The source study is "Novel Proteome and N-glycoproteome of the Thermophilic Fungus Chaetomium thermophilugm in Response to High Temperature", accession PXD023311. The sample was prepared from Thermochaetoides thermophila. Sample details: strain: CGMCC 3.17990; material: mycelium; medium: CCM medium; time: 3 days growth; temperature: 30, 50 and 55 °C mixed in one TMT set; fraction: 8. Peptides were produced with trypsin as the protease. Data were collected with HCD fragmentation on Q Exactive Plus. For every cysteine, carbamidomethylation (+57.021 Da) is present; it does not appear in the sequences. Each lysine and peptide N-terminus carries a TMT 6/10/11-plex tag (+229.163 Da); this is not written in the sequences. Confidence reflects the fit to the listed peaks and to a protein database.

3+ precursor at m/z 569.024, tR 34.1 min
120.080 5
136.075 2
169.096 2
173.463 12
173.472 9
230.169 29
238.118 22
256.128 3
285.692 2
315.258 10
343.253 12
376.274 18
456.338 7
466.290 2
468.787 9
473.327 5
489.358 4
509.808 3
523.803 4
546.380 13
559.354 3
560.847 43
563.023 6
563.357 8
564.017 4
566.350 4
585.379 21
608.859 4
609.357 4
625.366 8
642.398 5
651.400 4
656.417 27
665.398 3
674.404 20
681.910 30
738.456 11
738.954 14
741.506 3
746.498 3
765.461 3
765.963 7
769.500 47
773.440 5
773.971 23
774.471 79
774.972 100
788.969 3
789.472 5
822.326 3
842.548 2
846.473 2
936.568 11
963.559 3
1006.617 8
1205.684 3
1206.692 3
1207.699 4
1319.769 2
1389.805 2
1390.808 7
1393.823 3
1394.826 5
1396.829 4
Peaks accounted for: nothing assigned
Peptide: no confident match